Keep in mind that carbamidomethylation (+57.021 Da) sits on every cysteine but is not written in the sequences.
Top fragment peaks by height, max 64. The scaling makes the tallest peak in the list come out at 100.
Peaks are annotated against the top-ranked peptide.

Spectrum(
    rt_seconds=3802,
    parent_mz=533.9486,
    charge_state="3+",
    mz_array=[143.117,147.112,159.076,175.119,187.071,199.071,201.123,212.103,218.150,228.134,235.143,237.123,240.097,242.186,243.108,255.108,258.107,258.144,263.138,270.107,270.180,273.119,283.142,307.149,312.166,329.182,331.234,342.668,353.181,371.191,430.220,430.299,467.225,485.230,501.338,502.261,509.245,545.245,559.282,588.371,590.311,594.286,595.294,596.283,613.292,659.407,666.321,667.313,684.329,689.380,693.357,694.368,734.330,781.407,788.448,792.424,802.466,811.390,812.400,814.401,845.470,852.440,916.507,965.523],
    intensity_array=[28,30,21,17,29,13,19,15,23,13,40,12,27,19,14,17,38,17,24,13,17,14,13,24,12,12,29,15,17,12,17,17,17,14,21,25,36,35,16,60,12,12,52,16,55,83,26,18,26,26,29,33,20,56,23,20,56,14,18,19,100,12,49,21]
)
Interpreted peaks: y1 147.11 | AS internal 159.08 | GE internal 187.07 | y2-NH3 201.12 | y2 218.15 | IN internal 228.13 | b2-H2O 240.10 | NQ internal 243.11 | b2 258.11 | SAV internal 258.14 | ASAV internal 329.18 | y3 331.23 | b3-H2O 353.18 | b3 371.19 | y4 430.30 | b4-H2O 467.23 | b4 485.23 | y5 501.34 | y6 588.37 | b5 613.29 | y7 659.41 | b6-H2O 666.32 | b6 684.33 | y8 788.45 | y9 845.47 | y10 916.51
Best candidate: EQINQAAGEASAVLAK - 99%
Molecular formula: C67H114N20O25; Calculated mass: 1598.8264 Da; Precursor mass error: -1.5 ppm; Species: Homo sapiens; Neutral mass: 1598.824 Da

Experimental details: Source species: Homo sapiens. Sample details: strain: NB4; material: cells; medium: RPMI-1640; method: label-free nanoLC-MS/MS, Q Exactive, Top10 HCD. Fragmentation mode: HCD.